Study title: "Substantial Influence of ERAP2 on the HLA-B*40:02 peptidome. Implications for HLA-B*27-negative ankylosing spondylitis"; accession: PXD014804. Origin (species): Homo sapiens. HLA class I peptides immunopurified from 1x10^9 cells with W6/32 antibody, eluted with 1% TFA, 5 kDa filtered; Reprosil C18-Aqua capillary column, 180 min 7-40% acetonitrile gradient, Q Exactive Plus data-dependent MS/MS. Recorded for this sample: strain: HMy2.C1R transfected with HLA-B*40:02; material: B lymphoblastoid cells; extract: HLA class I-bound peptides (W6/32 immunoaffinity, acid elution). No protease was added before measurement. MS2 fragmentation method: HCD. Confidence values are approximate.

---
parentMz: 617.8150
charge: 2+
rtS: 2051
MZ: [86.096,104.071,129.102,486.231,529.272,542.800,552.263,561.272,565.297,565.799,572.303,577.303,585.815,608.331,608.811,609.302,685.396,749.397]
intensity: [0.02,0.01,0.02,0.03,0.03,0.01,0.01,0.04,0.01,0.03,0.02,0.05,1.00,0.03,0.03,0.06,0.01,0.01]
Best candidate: REAEM[+15.9949]RNSIL (0.60)
Observed mass: 1233.615 Da
Ions assigned: 86.10: imm. L/I, 486.23: b4+, 552.26: b9++, 585.82: parent-CH4SO++, 608.81: parent-H2O++, 609.30: parent-NH3++, 685.40: y6-CH4SO+, 749.40: y6+